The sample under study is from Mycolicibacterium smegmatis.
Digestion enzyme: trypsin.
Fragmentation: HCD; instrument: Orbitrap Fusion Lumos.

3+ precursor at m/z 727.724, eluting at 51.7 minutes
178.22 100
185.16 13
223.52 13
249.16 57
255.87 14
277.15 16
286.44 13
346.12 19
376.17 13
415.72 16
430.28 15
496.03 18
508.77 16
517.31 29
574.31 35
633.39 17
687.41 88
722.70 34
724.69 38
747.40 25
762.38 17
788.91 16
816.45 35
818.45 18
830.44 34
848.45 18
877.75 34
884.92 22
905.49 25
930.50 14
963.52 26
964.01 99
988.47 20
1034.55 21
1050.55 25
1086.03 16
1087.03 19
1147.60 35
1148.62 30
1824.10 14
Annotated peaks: y4 at 430.28 | y5 at 517.31 | y7 at 687.41 | y8 at 816.45 | y9 at 963.52 | y10 at 1050.55 | y11 at 1147.60 | y11++ at 574.31 | y16++ at 788.91 | b7 at 747.40 | b8 at 848.45 | b10 at 1034.55 | b8-H2O at 830.44 | b8-H2O++ at 415.72 | b9-NH3 at 930.50 | b10-H2O++ at 508.77
Candidate: KFEVTAATVSPSFEGLSAIAR - 99%
Calculated mass: 2180.1477 Da; Matched intensity: 40%; Bonds covered: 10 of 20; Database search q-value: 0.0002; Taxon: Mycolicibacterium smegmatis; Precursor neutral mass: 2180.150 Da; Order not shown by the fragments: K1-T5, V9-S10, G15-L16, A18-R21